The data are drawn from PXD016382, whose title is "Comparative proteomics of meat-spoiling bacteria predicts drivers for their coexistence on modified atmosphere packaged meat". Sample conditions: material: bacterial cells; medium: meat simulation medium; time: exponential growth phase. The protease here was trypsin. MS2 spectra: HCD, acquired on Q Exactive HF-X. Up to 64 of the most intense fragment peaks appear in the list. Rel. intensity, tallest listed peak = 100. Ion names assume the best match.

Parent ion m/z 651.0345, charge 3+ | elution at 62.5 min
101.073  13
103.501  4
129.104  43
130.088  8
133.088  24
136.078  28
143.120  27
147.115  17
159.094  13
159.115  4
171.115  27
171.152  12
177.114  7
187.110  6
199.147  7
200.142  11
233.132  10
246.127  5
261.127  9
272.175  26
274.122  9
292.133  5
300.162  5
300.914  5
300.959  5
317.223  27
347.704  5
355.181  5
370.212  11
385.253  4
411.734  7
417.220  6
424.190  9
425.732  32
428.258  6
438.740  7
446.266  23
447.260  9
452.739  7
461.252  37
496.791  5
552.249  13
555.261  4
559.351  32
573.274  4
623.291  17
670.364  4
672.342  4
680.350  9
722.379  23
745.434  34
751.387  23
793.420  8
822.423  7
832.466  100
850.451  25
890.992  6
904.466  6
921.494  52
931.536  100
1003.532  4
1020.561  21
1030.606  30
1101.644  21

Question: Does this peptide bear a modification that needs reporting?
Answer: No, nothing to report.

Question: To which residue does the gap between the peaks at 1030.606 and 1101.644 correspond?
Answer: Gap: 71.038 | Match: alanine (A) | Residue mass: 71.037

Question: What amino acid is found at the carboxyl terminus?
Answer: Lysine (K)

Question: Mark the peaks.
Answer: 832.466 y7 | 931.536 y8 | 921.494 b8 | 129.104 y1-H2O | 461.252 b8++ | 745.434 y6 | 559.351 y5 | 425.732 b7++ | 1030.606 y9 | 136.078 immonium Y | 143.120 a2 | 171.115 b2 | 317.223 y3 | 850.451 b7 | 446.266 y4 | 1101.644 y10 | 1020.561 b9 | 147.115 y1 | 623.291 int. PYYQA | 101.073 immonium Q | 159.094 immonium W | 552.249 int. PYYQ | 171.152 int. VV-CO | 200.142 int. AK | 233.132 int. PY-CO | 274.122 int. SW | 261.127 int. PY | 424.190 int. PYY | 130.088 y1-NH3 | 199.147 int. VV | 452.739 b8-NH3++ | 904.466 b8-NH3 | 187.110 int. VS | 428.258 y4-H2O | 890.992 y15++ | 417.220 b7-NH3++ | 300.162 int. LEG | 292.133 int. YQ | 246.127 int. SW-CO | 159.115 y3++ | 1003.532 b9-NH3

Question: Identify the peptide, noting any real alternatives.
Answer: VAKPYYQAVVSWLEGIK
Chance of being right: 99%

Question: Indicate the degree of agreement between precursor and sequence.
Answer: Error in ppm: +10.3 (calculated m/z 651.0278).

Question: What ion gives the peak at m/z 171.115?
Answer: m/z 171.115 is labelled b2, which refers to the first 2 residues (VA), charge 1+.